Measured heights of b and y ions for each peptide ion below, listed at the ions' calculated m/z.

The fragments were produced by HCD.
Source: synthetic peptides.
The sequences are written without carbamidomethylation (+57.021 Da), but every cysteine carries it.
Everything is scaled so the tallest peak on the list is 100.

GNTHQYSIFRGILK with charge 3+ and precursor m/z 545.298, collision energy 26
'744.391' '100' b13²⁺
'687.849' '78' b12²⁺
'681.388' '74' y11²⁺
'147.113' '49' y1
'731.912' '48' y12²⁺
'612.859' '38' y10²⁺
'548.829' '22' y9²⁺
'172.072' '21' b2
'260.197' '14' y2
'410.178' '13' b4
'631.307' '13' b11²⁺
'538.237' '12' b5
'273.119' '12' b3
'788.332' '4' b7
'733.472' '4' y6
'467.298' '4' y8²⁺
'602.797' '4' b10²⁺
'430.302' '4' y4

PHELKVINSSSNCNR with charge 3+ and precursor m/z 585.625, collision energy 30
'235.119' '100' b2
'938.374' '87' y8
'824.332' '83' y7
'737.299' '71' y6
'650.267' '68' y5
'760.878' '68' y13²⁺
'829.407' '36' y14²⁺
'1051.458' '33' y9
'563.235' '27' y4
'696.357' '23' y12²⁺
'409.250' '20' b7²⁺
'704.409' '19' b6
'605.341' '17' b5
'477.246' '17' b4
'639.815' '17' y11²⁺
'364.162' '17' b3
'1150.527' '14' y10
'449.193' '12' y3
'352.708' '11' b6²⁺
'817.493' '9' b7
'466.272' '8' b8²⁺
'175.119' '7' y1
'509.788' '6' b9²⁺
'289.162' '5' y2
'469.691' '4' y8²⁺
'369.153' '3' y6²⁺
'931.536' '3' b8
'325.637' '3' y5²⁺
'526.233' '3' y9²⁺
'412.669' '3' y7²⁺
'1278.622' '2' y11
'303.174' '1' b5²⁺
'1391.706' '1' y12
'282.121' '1' y4²⁺
'653.841' '1' b12²⁺
'596.820' '1' b11²⁺
'790.878' '1' b14²⁺

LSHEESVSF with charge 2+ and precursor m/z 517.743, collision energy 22
'253.118' '100' y2
'166.086' '62' y1
'782.368' '58' b7
'869.400' '54' b8
'435.204' '13' b8²⁺
'683.299' '12' b6
'596.267' '7' b5
'391.688' '3' b7²⁺
'467.225' '2' b4
'352.187' '2' y3
'338.182' '1' b3
'439.219' '1' y4
'834.363' '1' y7
'568.261' '1' y5
'417.685' '1' y7²⁺
'921.395' '1' y8
'201.123' '1' b2
'697.304' '1' y6
'342.153' '1' b6²⁺

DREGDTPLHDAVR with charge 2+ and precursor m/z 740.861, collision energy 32
'683.347' '100' y12²⁺
'573.226' '70' b5
'908.495' '58' y8
'345.224' '51' y3
'1136.497' '30' b10
'175.119' '24' y1
'807.447' '16' y7
'604.271' '14' b11²⁺
'568.752' '13' b10²⁺
'458.199' '10' b4
'1021.470' '9' b9
'1209.586' '9' y11
'511.239' '7' b9²⁺
'1306.602' '6' b12
'1080.543' '6' y10
'653.805' '6' b12²⁺
'884.411' '6' b8
'272.135' '5' b2
'460.251' '5' y4
'674.274' '4' b6
'597.310' '4' y5
'401.178' '3' b3
'454.751' '3' y8²⁺

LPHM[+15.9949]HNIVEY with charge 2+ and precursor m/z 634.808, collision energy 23
'544.271' '100' b9²⁺
'479.750' '40' b8²⁺
'430.216' '40' b7²⁺
'958.493' '32' b8
'529.740' '23' y8²⁺
'859.424' '18' b7
'311.124' '12' y2
'182.081' '9' y1
'373.674' '9' b6²⁺
'578.266' '8' y9²⁺
'410.192' '8' y3
'746.340' '5' b6
'1087.535' '4' b9
'632.297' '3' b5
'1058.472' '2' y8
'211.144' '2' b2
'348.203' '1' b3
'495.238' '1' b4
'523.276' '1' y4
'921.413' '1' y7
'774.378' '1' y6
'1155.525' '1' y9

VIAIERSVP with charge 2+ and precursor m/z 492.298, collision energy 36
'771.436' '100' y7
'213.160' '44' b2
'116.071' '23' y1
'700.399' '17' y6
'769.457' '12' b7
'587.315' '9' y5
'458.272' '8' y4
'884.520' '6' y8
'284.197' '6' b3
'868.525' '5' b8

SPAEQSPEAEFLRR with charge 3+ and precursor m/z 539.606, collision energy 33
'716.863' '100' y12²⁺
'681.344' '52' y11²⁺
'616.823' '36' y10²⁺
'552.793' '30' y9²⁺
'185.092' '18' b2
'509.277' '18' y8²⁺
'256.129' '10' b3
'396.230' '8' y6²⁺
'175.119' '7' y1
'765.389' '6' y13²⁺
'385.172' '4' b4
'591.373' '2' y4
'296.190' '2' y4²⁺
'721.849' '2' b13²⁺
'791.452' '2' y6
'1017.548' '2' y8
'513.230' '2' b5
'460.751' '1' y7²⁺
'600.262' '1' b6
'720.415' '1' y5
'1104.580' '1' y9
'826.358' '1' b8
'444.304' '1' y3
'360.711' '1' y5²⁺

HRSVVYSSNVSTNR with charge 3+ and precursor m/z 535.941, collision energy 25
'477.242' '100' y4
'515.757' '48' b9²⁺
'415.219' '43' b7²⁺
'565.291' '33' b10²⁺
'690.353' '32' y6
'576.310' '31' y5
'579.336' '29' b5
'371.703' '29' b6²⁺
'290.172' '21' b5²⁺
'777.385' '21' y7
'175.119' '19' y1
'742.399' '19' b6
'864.417' '19' y8
'829.432' '19' b7
'458.735' '17' b8²⁺
'734.879' '16' y13²⁺
'716.352' '12' b13²⁺
'1030.506' '12' b9
'390.210' '11' y3
'916.464' '8' b8
'1027.480' '6' y9
'514.244' '6' y9²⁺

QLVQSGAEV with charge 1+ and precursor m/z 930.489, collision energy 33
'341.218' '100' b3
'242.150' '83' b2
'469.277' '18' b4
'590.278' '16' y6
'462.219' '13' y5
'247.129' '11' y2
'556.309' '9' b5
'684.367' '5' b7
'813.410' '5' b8
'375.187' '4' y4
'318.166' '4' y3

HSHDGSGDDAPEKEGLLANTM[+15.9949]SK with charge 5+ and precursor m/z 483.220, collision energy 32
'454.660' '100' b9²⁺
'490.179' '39' b10²⁺
'596.271' '36' y5
'397.147' '28' b8²⁺
'667.308' '27' y6
'760.306' '26' b15²⁺
'979.350' '25' b10
'482.228' '20' y4
'507.206' '15' b15³⁺
'908.313' '14' b9
'381.180' '13' y3
'234.145' '10' y2
'477.184' '10' b4
'816.848' '9' b16²⁺
'311.122' '8' b6²⁺
'603.226' '8' b12²⁺
'147.113' '8' y1
'339.633' '8' b7²⁺
'225.098' '7' b2
'793.286' '7' b8
'604.321' '5' y11²⁺
'717.369' '5' y13²⁺
'267.606' '4' b5²⁺
'239.096' '4' b4²⁺
'534.206' '4' b5
'362.157' '3' b3
'780.392' '3' y7
'544.901' '2' b16³⁺